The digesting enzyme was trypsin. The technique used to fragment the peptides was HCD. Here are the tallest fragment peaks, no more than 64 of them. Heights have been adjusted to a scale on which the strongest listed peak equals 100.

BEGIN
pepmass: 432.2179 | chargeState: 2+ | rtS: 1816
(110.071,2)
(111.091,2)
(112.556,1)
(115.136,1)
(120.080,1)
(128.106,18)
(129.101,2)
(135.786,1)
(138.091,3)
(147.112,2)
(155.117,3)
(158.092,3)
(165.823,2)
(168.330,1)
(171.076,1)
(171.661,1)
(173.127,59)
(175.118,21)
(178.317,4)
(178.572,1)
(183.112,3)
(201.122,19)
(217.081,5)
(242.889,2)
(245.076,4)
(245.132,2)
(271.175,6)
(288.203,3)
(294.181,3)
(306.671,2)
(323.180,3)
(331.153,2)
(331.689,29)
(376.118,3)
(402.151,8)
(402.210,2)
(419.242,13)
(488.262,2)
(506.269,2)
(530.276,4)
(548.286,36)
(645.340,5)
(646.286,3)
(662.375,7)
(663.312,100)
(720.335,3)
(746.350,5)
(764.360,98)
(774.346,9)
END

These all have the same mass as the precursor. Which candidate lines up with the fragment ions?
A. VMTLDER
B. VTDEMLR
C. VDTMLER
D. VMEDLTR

It is B, VTDEMLR. Matching the b and y ions to the spectrum gives 2 for A, 7 for B, 3 for C and 2 for D.

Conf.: 99%
Labelled peaks: 663.312: y5; 764.360: y6; 173.127: a2; 548.286: y4; 175.118: y1; 201.122: b2; 419.242: y3; 271.175: y2-NH3; 746.350: y6-H2O; 217.081: internal-TD; 245.076: internal-DE; 530.276: y4-H2O; 183.112: b2-H2O; 646.286: y5-NH3; 158.092: y1-NH3; 288.203: y2; 376.118: internal-DEM; 245.132: internal-ML